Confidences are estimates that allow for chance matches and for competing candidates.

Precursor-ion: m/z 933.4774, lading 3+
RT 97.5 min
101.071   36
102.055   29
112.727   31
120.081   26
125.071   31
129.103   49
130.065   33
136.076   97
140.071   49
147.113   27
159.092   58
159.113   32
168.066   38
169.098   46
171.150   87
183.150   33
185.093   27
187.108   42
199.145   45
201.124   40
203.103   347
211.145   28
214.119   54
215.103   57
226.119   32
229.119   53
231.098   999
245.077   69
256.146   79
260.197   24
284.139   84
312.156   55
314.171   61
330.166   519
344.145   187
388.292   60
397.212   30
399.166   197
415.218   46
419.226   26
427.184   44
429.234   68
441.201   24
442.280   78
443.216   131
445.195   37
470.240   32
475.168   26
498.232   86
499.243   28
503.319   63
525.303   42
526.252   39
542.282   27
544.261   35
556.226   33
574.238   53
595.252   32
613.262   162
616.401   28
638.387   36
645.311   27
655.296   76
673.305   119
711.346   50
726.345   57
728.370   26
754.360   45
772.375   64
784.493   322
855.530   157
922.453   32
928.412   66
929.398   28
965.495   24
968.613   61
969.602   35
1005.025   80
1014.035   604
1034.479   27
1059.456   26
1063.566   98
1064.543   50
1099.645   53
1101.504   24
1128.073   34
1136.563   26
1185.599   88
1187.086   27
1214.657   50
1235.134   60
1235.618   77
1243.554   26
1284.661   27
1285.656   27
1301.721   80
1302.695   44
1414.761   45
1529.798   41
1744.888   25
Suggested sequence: TEVVDEVPWDVDLSDMLAPAIDKIK (confident)
Formula: C125H200N28O42S | Monoisotopic mass: 2797.4096 Da | Cleavages seen: 17 of 24 | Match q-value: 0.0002 | Species: Marchantia polymorpha | Precursor neutral mass: 2797.410 Da | Order not fixed by the main ion series: T1-E2, W9-L13, S14-D15, P19-A20
Assigned peaks:
102.06	imm. E
129.10	y1-H2O
147.11	y1
159.09	imm. W
169.10	internal AP
171.15	internal VV-CO
187.11	internal VD-CO
199.15	internal VV
201.12	internal LS
203.10	a2
215.10	internal VD
229.12	internal EV
231.10	b2
245.08	internal DE
256.15	internal PW-CO
260.20	y2
284.14	internal PW
312.16	b3-H2O
314.17	internal VVD
330.17	b3
344.15	internal VDE
388.29	y3
399.17	internal PWD
415.22	internal VDLS
429.23	b4
441.20	internal DEVP
443.22	internal EVVD
498.23	internal VPWD
503.32	y4
525.30	internal PAIDK
526.25	b5-H2O
544.26	b5
613.26	internal PWDVD
616.40	y5
638.39	internal PAIDKI
645.31	a6
655.30	b6-H2O
673.31	b6
726.35	internal PWDVDL
754.36	b7-H2O
772.38	b7
784.49	y7
855.53	y8
965.50	y17^2+
968.61	y9
1005.03	y18-H2O^2+
1014.04	y18^2+
1063.57	y19^2+
1099.65	y10
1185.60	y21^2+
1235.13	y22^2+
1284.66	y23^2+
1301.72	y12

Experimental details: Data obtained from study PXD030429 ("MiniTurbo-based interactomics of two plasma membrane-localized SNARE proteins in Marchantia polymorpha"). Sample origin: Marchantia polymorpha. Digested with trypsin. Instrument: Q Exactive (fragmentation by HCD).